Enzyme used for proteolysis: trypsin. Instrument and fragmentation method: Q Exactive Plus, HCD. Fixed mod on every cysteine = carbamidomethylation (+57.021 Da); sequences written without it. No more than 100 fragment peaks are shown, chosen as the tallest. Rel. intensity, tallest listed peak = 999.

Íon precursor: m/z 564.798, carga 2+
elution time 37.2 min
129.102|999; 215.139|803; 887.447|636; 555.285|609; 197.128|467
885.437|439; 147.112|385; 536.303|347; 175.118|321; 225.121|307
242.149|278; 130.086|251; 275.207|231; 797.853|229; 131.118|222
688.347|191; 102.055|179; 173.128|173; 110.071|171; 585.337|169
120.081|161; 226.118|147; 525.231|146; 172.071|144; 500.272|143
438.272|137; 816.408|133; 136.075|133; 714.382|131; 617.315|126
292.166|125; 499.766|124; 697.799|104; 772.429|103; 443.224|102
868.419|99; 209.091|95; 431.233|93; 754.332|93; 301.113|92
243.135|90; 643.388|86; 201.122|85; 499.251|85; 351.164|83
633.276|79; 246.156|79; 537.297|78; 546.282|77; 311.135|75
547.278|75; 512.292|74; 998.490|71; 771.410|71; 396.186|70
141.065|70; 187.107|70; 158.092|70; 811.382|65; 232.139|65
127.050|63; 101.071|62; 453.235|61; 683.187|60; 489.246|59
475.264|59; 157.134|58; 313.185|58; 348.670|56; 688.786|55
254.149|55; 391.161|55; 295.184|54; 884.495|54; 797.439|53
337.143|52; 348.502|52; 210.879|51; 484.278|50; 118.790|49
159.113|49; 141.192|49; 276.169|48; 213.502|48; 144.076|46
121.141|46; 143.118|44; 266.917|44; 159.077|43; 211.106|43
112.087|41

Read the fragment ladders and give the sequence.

The precursor is at m/z 564.798, its charge is 2+, and its neutral mass is 1127.581 Da.

With water plus a proton (19.018) as the starting point, the y ladder from the C-terminus reads:
y1 175.118: +156.100 = R
y3 431.233: +256.115 = possibly Q + Q
y4 617.315: +186.082 = W
y5 688.347: +71.032 = A
y6 816.408: +128.061 = Q
y7 887.447: +71.039 = A
Subtracting the last y ion from MH+: 241.14 = possibly L/I + Q (order not shown)

Stepping through the b ions from the N-terminus, beginning from a proton (1.007):
b2 242.149: +241.142 = possibly L/I + Q (order not shown)
b3 313.185: +71.036 = A

Sequence with mass gaps: {241.142}AQAW{256.115}R.

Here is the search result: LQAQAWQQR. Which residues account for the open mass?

The gap of 241.142 is LQ, calculated 241.143.
The gap of 256.115 is QQ, calculated 256.117.
Calculated mass 1127.584 Da; observed 1127.581 Da.

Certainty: 0.95
Fragment matches:
imm(Q): 101.071
imm(R-NH3): 112.087
y_1-NH3: 158.092
y_1: 175.118
b_2-NH3: 225.121
b_2: 242.149
b_3: 313.185
y_3: 431.233
y_4: 617.315
y_5: 688.347
y_6: 816.408
y_7: 887.447
Likely also present: ELGNEFYKK/2 at m/z 564.29, with y_1 147.112, b_2 243.135, y_2 275.207, y_3 438.272, y_4 585.337, y_5 714.382, y_7 885.437